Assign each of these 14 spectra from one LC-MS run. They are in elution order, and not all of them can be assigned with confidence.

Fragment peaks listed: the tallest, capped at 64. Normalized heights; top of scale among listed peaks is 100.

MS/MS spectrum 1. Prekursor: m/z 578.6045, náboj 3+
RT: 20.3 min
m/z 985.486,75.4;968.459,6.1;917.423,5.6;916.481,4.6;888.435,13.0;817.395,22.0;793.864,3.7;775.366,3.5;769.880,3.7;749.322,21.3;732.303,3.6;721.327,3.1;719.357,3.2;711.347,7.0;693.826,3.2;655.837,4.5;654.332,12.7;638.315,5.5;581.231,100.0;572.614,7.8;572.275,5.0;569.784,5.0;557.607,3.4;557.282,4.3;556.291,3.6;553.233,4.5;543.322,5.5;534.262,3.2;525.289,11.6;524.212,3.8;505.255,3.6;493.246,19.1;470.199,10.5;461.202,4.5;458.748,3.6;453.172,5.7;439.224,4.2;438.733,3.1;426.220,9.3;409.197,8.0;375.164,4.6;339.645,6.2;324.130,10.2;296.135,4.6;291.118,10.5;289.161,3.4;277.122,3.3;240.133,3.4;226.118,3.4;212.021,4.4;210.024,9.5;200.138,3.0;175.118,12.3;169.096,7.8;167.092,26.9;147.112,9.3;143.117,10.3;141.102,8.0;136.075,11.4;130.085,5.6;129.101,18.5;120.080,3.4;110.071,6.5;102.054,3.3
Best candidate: (cam)-HEEQPAPAYEVHNR
Estimated confidence: 0.35
Not ruled out: H(cam)EEQPAPAYEVHNR, probability 0.20; HE(cam)EQPAPAYEVHNR, probability 0.15; another sequence or form, probability 0.30
The fragments leave the site open.
Fragment ions, assuming the first:
| m/z | ion |
|---|---|
| 581.231 | b4 |
| 985.486 | y8 |
| 167.092 | a1 |
| 817.395 | y6 |
| 749.322 | b6 |
| 493.246 | y8++ |
| 888.435 | y7 |
| 654.332 | y5 |
| 175.118 | y1 |
| 525.289 | y4 |
| 136.075 | immonium Y |
| 291.118 | b4++ |
| 324.130 | b2 |
| 426.220 | y3 |
| 409.197 | y6++ |
| 141.102 | int PA-CO |
| 169.096 | int PA |
| 110.071 | immonium H |
| 339.645 | b5++ |
| 968.459 | y8-NH3 |
| 453.172 | b3 |
| 375.164 | b6++ |
| 296.135 | a2 |
| 461.202 | int PAYE |
| 553.233 | a4 |
| 289.161 | y2 |
| 226.118 | int QP |
| 240.133 | int APA |
| 102.054 | immonium E |
| 721.327 | a6 |

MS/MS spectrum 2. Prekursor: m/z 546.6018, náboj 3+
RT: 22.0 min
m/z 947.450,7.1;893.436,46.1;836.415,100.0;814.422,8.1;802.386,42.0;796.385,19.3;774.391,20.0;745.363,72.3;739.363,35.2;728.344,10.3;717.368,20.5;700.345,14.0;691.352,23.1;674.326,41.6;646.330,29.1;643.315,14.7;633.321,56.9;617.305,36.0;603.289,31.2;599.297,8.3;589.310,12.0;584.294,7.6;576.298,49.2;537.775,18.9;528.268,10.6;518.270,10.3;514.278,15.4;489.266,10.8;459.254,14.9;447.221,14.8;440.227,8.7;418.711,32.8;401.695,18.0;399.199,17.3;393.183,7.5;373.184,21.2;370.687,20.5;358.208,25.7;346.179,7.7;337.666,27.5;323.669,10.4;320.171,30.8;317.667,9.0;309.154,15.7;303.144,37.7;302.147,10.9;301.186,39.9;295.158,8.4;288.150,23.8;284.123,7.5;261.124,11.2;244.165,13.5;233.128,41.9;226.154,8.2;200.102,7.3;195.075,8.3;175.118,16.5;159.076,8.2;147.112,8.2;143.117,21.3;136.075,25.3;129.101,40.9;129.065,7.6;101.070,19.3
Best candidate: YRPE(cam)AQPYSSTGPK
Estimated confidence: 0.75
Not ruled out: another sequence or form, probability 0.25
Fragment ions:
| m/z | ion |
|---|---|
| 836.415 | y8 |
| 576.298 | y6 |
| 802.386 | b6 |
| 233.128 | int PY-CO |
| 674.326 | b5 |
| 129.101 | y1-H2O |
| 301.186 | y3 |
| 303.144 | b2-NH3 |
| 739.363 | y7 |
| 418.711 | y8++ |
| 603.289 | b4 |
| 320.171 | b2 |
| 646.330 | a5 |
| 337.666 | b5++ |
| 136.075 | immonium Y |
| 774.391 | a6 |
| 101.070 | immonium Q |
| 401.695 | b6++ |
| 244.165 | y2 |
| 261.124 | int PY |
| 302.147 | b4++ |
| 489.266 | y5 |
| 440.227 | int RPE(cam) |
| 147.112 | y1 |
| 226.154 | y2-H2O |
| 159.076 | int TG |
| 393.183 | b6-NH3++ |
| 284.123 | int PE(cam) |
| 200.102 | int AQ |
| 947.450 | y9-NH3 |

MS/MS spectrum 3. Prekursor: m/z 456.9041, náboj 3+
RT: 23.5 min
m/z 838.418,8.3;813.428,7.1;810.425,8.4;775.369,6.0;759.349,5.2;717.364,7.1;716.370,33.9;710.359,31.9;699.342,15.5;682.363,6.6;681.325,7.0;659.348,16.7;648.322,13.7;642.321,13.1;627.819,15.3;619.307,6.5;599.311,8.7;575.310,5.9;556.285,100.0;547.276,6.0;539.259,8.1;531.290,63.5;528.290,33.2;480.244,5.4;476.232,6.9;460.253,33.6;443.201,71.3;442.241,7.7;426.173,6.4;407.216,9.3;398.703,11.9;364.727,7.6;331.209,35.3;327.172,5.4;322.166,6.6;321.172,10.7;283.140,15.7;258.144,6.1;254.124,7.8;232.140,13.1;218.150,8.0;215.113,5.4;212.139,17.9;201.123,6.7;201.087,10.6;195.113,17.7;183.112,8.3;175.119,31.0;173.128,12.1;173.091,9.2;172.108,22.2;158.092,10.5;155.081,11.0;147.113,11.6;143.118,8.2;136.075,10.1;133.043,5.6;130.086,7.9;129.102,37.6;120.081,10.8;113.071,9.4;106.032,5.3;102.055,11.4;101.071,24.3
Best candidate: (cam)-NRDLPGQAEVGR
Estimated confidence: 0.60
Not ruled out: NRD(cam)LPGQAEVGR, probability 0.15; another sequence or form, probability 0.25
The fragments leave the site open.
Fragment ions, assuming the first:
| m/z | ion |
|---|---|
| 556.285 | b4 |
| 443.201 | b3 |
| 531.290 | y5 |
| 331.209 | y3 |
| 716.370 | y7 |
| 460.253 | y4 |
| 528.290 | a4 |
| 710.359 | b6 |
| 175.119 | y1 |
| 101.071 | immonium Q |
| 659.348 | y6 |
| 283.140 | int PGQ |
| 699.342 | y7-NH3 |
| 642.321 | y6-NH3 |
| 232.140 | y2 |
| 398.703 | y8-NH3++ |
| 102.055 | immonium E |
| 155.081 | int PG |
| 321.172 | y6-H2O++ |
| 201.087 | int AE |
| 158.092 | y1-NH3 |
| 407.216 | y8++ |
| 173.091 | int AE-CO |
| 810.425 | a7 |
| 838.418 | b7 |
| 539.259 | b4-NH3 |
| 442.241 | y4-H2O |
| 813.428 | y8 |
| 682.363 | a6 |
| 426.173 | b3-NH3 |
| 215.113 | y2-NH3 |
| 327.172 | b5++ |

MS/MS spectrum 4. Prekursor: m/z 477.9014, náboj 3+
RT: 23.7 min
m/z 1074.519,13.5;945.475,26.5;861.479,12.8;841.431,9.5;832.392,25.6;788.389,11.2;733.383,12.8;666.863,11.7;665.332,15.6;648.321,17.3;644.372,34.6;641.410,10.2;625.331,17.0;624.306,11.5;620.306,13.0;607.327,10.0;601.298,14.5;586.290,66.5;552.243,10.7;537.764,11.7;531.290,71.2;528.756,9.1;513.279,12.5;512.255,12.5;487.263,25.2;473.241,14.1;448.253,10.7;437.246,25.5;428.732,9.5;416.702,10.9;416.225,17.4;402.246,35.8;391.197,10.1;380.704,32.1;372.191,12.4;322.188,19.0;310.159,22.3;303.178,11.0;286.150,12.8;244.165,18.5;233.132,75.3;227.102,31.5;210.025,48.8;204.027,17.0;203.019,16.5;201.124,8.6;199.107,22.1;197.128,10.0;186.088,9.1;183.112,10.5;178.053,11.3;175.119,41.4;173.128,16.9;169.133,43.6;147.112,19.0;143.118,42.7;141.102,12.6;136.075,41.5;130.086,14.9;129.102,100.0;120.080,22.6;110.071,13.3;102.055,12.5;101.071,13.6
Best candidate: M(ox)LPEIDQNKD(cam)R
Estimated confidence: 0.30
Not ruled out: M(ox)LPEID(cam)QNKDR, probability 0.30; M(ox)LPEIDQNK(cam)DR, probability 0.15; another sequence or form, probability 0.25
The fragments leave the site open.
Fragment ions, assuming the first:
| m/z | ion |
|---|---|
| 233.132 | a2 |
| 586.290 | y9++ |
| 175.119 | y1 |
| 945.475 | y7 |
| 832.392 | y6 |
| 473.241 | y7++ |
| 101.071 | immonium Q |
| 1074.519 | y8 |
| 286.150 | y4-H2O++ |
| 102.055 | immonium E |
| 537.764 | y8++ |
| 416.702 | y6++ |
| 391.197 | y9+++ |
| 197.128 | b2-CH4SO |
| 528.756 | y8-H2O++ |

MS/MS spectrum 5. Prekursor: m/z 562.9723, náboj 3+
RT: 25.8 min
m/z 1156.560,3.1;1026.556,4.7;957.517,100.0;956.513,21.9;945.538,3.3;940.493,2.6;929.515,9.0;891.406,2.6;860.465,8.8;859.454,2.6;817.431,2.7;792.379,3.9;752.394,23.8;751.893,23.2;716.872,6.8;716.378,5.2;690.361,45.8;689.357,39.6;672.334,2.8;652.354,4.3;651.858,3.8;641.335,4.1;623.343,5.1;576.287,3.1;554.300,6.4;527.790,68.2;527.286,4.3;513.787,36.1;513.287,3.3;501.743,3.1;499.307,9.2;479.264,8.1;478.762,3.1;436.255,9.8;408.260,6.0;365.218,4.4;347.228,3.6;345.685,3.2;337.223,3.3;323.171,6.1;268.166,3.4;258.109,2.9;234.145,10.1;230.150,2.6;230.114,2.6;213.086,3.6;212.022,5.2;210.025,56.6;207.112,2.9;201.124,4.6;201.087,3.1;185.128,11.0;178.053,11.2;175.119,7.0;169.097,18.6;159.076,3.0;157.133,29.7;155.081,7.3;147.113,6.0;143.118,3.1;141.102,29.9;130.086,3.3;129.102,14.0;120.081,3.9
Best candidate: ALAENSGVKANE(cam)VISK
Estimated confidence: 0.35
Not ruled out: another sequence or form, probability 0.65
Fragment ions:
| m/z | ion |
|---|---|
| 157.133 | a2 |
| 752.394 | y14++ isotope |
| 751.893 | y14++ |
| 129.102 | y1-H2O |
| 185.128 | b2 |
| 234.145 | y2 |
| 147.113 | y1 |
| 716.378 | y13++ |
| 652.354 | y12++ isotope |
| 651.858 | y12++ |
| 347.228 | y3 |
| 130.086 | y1-NH3 |
| 945.538 | y8 |

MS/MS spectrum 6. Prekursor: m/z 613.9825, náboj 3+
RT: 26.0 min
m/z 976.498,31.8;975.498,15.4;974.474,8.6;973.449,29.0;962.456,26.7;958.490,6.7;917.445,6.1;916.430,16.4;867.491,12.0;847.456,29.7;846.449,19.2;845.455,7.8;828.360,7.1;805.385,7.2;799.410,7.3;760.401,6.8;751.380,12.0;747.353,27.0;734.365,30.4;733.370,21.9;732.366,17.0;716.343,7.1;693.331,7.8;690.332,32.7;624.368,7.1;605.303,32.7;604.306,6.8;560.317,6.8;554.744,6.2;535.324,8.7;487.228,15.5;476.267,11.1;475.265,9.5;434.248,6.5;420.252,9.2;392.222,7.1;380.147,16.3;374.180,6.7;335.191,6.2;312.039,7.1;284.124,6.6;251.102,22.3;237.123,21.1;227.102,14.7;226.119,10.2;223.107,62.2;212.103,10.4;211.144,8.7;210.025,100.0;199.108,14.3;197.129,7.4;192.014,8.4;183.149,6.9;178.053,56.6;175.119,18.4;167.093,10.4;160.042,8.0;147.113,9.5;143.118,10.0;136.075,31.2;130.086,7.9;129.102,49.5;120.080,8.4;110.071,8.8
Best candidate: DKDGKPLLPEPEE(cam)TSK
Estimated confidence: 0.20
Not ruled out: DKDGKPLLPEPE(cam)ETSK, probability 0.20; another sequence or form, probability 0.60
The fragments leave the site open.
Fragment ions, assuming the first:
| m/z | ion |
|---|---|
| 129.102 | y1-H2O |
| 973.449 | y8 |
| 747.353 | y6 |
| 487.228 | y8++ |
| 227.102 | b2-NH3 |
| 867.491 | b8 |
| 226.119 | b2-H2O |
| 147.113 | y1 |
| 130.086 | y1-NH3 |
| 374.180 | y6++ |
| 434.248 | b8++ |
| 335.191 | y3 |

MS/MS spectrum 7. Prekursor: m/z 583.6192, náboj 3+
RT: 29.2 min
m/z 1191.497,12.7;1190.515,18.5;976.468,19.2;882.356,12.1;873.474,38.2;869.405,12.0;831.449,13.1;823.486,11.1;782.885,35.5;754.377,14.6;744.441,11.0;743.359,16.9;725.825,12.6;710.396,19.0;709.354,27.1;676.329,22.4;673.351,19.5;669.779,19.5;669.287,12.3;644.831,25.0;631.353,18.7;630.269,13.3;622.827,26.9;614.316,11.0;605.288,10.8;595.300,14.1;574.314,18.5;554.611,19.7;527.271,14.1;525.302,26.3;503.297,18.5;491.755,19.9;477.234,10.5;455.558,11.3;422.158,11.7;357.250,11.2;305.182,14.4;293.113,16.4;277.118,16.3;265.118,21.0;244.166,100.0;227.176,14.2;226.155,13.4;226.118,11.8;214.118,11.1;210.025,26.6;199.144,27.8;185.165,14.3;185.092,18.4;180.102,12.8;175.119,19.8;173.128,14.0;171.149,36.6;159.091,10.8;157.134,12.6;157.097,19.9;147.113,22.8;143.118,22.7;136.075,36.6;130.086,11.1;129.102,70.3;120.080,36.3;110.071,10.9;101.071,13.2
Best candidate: SPFEVNVD(cam)KAQGDASK
Estimated confidence: 0.50
Not ruled out: SPFEVNVDK(cam)AQGDASK, probability 0.25; another sequence or form, probability 0.25
The fragments leave the site open.
Fragment ions, assuming the first:
| m/z | ion |
|---|---|
| 129.102 | y1-H2O |
| 120.080 | immonium F |
| 782.885 | y14++ |
| 709.354 | y13++ |
| 644.831 | y12++ |
| 147.113 | y1 |
| 676.329 | y7 |
| 157.097 | a2 |
| 554.611 | y15+++ |
| 976.468 | y9 |
| 185.092 | b2 |
| 305.182 | y3 |
| 595.300 | y11++ |
| 101.071 | immonium Q |
| 130.086 | y1-NH3 |
| 605.288 | y6 |
| 477.234 | y5 |

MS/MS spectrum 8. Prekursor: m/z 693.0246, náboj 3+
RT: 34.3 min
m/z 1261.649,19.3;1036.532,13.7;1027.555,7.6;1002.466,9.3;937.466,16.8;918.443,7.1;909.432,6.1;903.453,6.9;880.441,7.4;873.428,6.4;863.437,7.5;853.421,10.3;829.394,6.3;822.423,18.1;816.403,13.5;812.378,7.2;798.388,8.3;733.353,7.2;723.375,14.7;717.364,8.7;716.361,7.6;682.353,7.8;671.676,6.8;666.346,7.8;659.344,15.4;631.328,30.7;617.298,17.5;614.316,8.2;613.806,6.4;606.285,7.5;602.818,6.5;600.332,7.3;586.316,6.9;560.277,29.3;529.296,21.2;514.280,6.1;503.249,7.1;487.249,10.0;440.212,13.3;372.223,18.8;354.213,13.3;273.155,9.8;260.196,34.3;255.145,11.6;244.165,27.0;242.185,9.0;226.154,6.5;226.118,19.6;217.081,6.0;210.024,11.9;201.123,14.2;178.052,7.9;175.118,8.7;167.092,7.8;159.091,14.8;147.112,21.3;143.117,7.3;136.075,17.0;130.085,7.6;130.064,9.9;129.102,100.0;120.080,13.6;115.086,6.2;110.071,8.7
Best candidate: GSKVDIDTPQVDVHGPD(cam)LK
Estimated confidence: 0.65
Not ruled out: GSKVDIDTPQVDVH(cam)GPDLK, probability 0.05; another sequence or form, probability 0.30
The fragments leave the site open.
Fragment ions, assuming the first:
| m/z | ion |
|---|---|
| 129.102 | y1-H2O |
| 260.196 | y2 |
| 631.328 | y11++ |
| 147.112 | y1 |
| 529.296 | y4 |
| 1261.649 | y11 |
| 372.223 | b4 |
| 937.466 | y8 |
| 723.375 | y6 |
| 1036.532 | y9 |
| 816.403 | b8 |
| 354.213 | b4-H2O |
| 440.212 | int PQVD |
| 255.145 | b3-H2O |
| 853.421 | y15++ |
| 487.249 | b5 |
| 273.155 | b3 |
| 242.185 | y2-H2O |
| 110.071 | immonium H |
| 798.388 | b8-H2O |
| 130.085 | y1-NH3 |
| 600.332 | b6 |
| 586.316 | y5 |
| 909.432 | b17++ |

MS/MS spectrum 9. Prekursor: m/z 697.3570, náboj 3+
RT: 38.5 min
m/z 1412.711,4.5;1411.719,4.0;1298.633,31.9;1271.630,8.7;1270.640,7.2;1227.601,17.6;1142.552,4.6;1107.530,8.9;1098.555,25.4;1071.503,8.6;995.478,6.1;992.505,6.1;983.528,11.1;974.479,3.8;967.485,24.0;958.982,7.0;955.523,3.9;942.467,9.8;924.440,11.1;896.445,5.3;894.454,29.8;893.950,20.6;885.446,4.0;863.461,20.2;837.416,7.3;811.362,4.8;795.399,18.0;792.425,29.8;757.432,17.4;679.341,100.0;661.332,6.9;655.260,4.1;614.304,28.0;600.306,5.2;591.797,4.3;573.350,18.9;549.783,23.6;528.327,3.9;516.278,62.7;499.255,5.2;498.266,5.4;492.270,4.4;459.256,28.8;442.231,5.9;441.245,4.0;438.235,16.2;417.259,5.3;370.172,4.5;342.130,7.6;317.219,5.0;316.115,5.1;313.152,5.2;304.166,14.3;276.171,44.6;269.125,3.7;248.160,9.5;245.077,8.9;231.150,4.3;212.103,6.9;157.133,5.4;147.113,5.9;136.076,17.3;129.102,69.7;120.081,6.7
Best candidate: (cam)-VFLRPSPEDEAIYGPNTK
Estimated confidence: 0.75
Not ruled out: another sequence or form, probability 0.25
Fragment ions:
| m/z | ion |
|---|---|
| 679.341 | y6 |
| 129.102 | a1 |
| 516.278 | y5 |
| 276.171 | a2 |
| 1298.633 | b11 |
| 792.425 | y7 |
| 894.454 | y16++ isotope |
| 459.256 | y4 |
| 614.304 | b10++ |
| 1098.555 | b9 |
| 967.485 | y17++ |
| 549.783 | b9++ |
| 893.950 | y16++ |
| 863.461 | y8 |
| 573.350 | b4 |
| 1227.601 | b10 |
| 757.432 | b6 |
| 136.076 | immonium Y |
| 304.166 | b2 |
| 983.528 | b8 |
| 248.160 | y2 |
| 245.077 | int ED |
| 1107.530 | y10 |
| 342.130 | int PED |
| 837.416 | y15++ |
| 1270.640 | a11 |
| 212.103 | int PN |
| 661.332 | y6-H2O |
| 120.081 | immonium F |
| 992.505 | y9 |
| 442.231 | y4-NH3 |
| 147.113 | y1 |
| 498.266 | y5-H2O |
| 417.259 | int FLR |
| 499.255 | y5-NH3 |
| 313.152 | int PNT |
| 316.115 | int DEA |
| 370.172 | int GPNT |
| 1412.711 | b12 isotope |
| 492.270 | b8++ |
| 655.260 | int PSPEDE |
| 441.245 | y4-H2O |
| 885.446 | y16-NH3++ |
| 1411.719 | b12 |
| 269.125 | int GPN |

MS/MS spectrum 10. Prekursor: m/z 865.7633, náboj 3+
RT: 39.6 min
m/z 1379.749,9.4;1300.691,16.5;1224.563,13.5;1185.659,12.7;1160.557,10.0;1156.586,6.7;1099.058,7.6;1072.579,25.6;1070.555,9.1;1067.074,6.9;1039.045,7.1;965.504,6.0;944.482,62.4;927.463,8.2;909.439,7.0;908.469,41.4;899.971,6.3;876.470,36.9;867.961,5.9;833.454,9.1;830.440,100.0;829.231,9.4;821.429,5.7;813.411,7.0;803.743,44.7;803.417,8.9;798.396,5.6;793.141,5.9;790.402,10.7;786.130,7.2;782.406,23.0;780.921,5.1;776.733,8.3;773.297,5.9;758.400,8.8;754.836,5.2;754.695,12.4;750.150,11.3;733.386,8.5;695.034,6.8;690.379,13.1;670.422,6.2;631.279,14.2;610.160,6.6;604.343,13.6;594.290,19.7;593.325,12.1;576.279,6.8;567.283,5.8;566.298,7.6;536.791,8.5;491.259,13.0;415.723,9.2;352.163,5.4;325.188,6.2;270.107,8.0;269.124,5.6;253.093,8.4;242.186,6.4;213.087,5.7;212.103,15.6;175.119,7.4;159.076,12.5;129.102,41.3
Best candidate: DAPN(deam)GPNLPM(ox)ATVDIKNPEITTNR
Estimated confidence: 0.90
Fragment ions:
| m/z | ion |
|---|---|
| 830.440 | y7 |
| 944.482 | y8 |
| 803.743 | y22+++ |
| 908.469 | y16++ |
| 876.470 | y16-CH4SO++ |
| 1072.579 | y9 |
| 594.290 | int PN(deam)GPNL |
| 1300.691 | y11 |
| 212.103 | int PN |
| 631.279 | int PM(ox)ATVD |
| 604.343 | y5 |
| 491.259 | y4 |
| 1185.659 | y10 |
| 159.076 | a2 |
| 415.723 | y7++ |
| 1070.555 | y19++ |
| 733.386 | y6 |
| 536.791 | y9++ |
| 927.463 | y8-NH3 |
| 270.107 | int PN(deam)G |
| 1099.058 | y20++ |
| 175.119 | y1 |
| 813.411 | y7-NH3 |
| 1067.074 | y20-CH4SO++ |
| 1156.586 | y21++ |
| 242.186 | int IK |
| 325.188 | int PNL |
| 213.087 | int PN(deam) |
| 269.124 | int GPN |

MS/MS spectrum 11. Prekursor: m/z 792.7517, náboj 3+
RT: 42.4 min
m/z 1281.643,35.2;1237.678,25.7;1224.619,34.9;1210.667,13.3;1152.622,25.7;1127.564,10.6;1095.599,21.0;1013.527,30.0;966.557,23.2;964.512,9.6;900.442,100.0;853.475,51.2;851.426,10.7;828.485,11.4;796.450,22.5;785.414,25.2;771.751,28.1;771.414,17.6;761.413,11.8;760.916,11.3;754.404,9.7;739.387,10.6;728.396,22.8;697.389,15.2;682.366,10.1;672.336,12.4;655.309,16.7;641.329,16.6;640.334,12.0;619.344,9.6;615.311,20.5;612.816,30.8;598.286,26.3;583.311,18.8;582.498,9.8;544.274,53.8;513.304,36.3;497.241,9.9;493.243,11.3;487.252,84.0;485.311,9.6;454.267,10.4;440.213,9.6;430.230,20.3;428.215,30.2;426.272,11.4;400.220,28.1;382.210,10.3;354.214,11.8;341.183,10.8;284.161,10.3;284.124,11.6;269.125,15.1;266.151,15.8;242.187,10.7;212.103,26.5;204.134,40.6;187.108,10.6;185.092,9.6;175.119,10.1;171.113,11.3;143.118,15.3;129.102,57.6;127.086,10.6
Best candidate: IKGDVPSVGLEGPNID(cam)LQGPEGK
Estimated confidence: 0.40
Not ruled out: IKGDVPSVGLEGPNIDLQGPE(cam)GK, probability 0.35; another sequence or form, probability 0.25
The fragments leave the site open.
Fragment ions, assuming the first:
| m/z | ion |
|---|---|
| 900.442 | y8 |
| 487.252 | y5 |
| 129.102 | y1-H2O |
| 853.475 | b9 |
| 204.134 | y2 |
| 513.304 | b5 |
| 1281.643 | y12 |
| 1224.619 | y11 |
| 612.816 | y11++ |
| 1013.527 | y9 |
| 400.220 | int KGDV |
| 212.103 | int PN |
| 598.286 | y6-NH3 |
| 1152.622 | b12 |
| 966.557 | b10 |
| 728.396 | y7 |
| 796.450 | b8 |
| 1095.599 | b11 |
| 615.311 | y6 |
| 430.230 | y4 |
| 583.311 | int PSVGLE |
| 641.329 | y12++ |
| 266.151 | int VPS-H2O |
| 143.118 | int GL-CO |
| 697.389 | b7 |
| 269.125 | int GPN |
| 284.124 | int EGP |
| 171.113 | int GL |
| 341.183 | int PSVG |
| 242.187 | b2 |
| 1127.564 | y10 |
| 187.108 | y2-NH3 |
| 454.267 | int PSVGL |
| 284.161 | int VPS |
| 382.210 | int GPNI |
| 682.366 | b14++ |
| 485.311 | a5 |
| 185.092 | int PS |

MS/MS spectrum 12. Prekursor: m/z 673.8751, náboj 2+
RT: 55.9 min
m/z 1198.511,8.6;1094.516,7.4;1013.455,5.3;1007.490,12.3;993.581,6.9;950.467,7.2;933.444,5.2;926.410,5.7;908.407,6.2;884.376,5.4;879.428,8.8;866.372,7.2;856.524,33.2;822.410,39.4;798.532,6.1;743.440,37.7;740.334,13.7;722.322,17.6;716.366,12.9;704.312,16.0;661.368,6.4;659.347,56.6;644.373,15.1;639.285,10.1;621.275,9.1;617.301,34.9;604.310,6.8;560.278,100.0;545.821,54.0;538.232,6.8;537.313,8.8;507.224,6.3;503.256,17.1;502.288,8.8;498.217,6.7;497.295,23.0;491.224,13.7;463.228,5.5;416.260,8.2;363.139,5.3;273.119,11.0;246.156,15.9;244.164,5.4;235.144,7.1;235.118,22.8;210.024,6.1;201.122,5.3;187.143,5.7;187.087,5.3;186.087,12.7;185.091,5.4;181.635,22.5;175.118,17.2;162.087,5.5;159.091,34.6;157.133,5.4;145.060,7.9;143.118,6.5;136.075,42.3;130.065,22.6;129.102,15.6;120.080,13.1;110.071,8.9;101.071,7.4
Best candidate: (fo)-LDPHLVLDQLR
Estimated confidence: 0.80
Not ruled out: another sequence or form, probability 0.20
Fragment ions:
| m/z | ion |
|---|---|
| 545.821 | y9++ |
| 743.440 | y6 |
| 856.524 | y7 |
| 497.295 | y8++ |
| 175.118 | y1 |
| 644.373 | y5 |
| 491.224 | b4 |
| 110.071 | immonium H |
| 537.313 | y9-NH3++ |
| 416.260 | y3 |
| 101.071 | immonium Q |
| 993.581 | y8 |
| 604.310 | b5 |
| 463.228 | a4 |

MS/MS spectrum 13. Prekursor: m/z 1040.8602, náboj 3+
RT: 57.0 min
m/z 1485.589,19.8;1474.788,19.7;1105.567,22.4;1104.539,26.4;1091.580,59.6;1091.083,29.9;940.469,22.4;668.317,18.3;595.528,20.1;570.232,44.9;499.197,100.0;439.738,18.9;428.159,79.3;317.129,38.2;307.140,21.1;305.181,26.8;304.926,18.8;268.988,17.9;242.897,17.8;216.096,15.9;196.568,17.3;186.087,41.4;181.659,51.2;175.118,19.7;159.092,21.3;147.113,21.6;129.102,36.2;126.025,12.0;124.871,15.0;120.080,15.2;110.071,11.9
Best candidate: C(cam)VGQ(-nh3)AAELQPASLLRDPVQPEPIYAESAK
Estimated confidence: 0.40
Not ruled out: another sequence or form, probability 0.60
Fragment ions:
| m/z | ion |
|---|---|
| 499.197 | b5 |
| 428.159 | b4 |
| 1091.580 | y20++ isotope |
| 570.232 | b6 |
| 317.129 | b3 |
| 129.102 | y1-H2O |
| 1091.083 | y20++ |
| 305.181 | y3 |
| 1104.539 | y10 |
| 147.113 | y1 |
| 439.738 | y8++ |
| 668.317 | y6 |

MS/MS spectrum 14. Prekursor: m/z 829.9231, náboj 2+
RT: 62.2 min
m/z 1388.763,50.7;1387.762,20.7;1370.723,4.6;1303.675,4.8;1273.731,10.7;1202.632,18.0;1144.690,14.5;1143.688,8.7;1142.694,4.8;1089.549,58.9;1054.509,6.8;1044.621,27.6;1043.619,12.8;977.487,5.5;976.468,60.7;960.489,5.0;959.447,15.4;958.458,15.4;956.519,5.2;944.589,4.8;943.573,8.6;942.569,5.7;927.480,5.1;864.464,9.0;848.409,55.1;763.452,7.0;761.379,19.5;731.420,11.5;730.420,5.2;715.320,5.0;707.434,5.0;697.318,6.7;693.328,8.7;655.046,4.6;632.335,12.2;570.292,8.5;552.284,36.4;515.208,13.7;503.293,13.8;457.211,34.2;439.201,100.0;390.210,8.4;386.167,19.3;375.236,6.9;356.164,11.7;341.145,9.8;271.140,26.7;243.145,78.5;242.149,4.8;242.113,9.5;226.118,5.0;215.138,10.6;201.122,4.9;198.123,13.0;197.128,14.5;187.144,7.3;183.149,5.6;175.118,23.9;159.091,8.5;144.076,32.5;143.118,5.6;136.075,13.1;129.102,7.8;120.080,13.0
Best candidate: C(pyrocam)VLTLLQSEEQTVR
Estimated confidence: 0.70
Not ruled out: another sequence or form, probability 0.30
Fragment ions:
| m/z | ion |
|---|---|
| 439.201 | b4-H2O |
| 976.468 | y8 |
| 1089.549 | y9 |
| 848.409 | y7 |
| 552.284 | b5-H2O |
| 457.211 | b4 |
| 175.118 | y1 |
| 761.379 | y6 |
| 1202.632 | y10 |
| 959.447 | y8-NH3 |
| 958.458 | y8-H2O |
| 197.128 | int LT-H2O |
| 503.293 | y4 |
| 632.335 | y5 |
| 356.164 | b3 |
| 215.138 | int LT |
| 570.292 | b5 |
| 187.144 | int LT-CO |
| 375.236 | y3 |
| 201.122 | int TV |
| 1303.675 | y11 |
| 242.149 | int LQ |

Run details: Sample from Mus musculus. Proteolytic enzyme: trypsin. Instrument = Orbitrap Eclipse; fragmentation = HCD.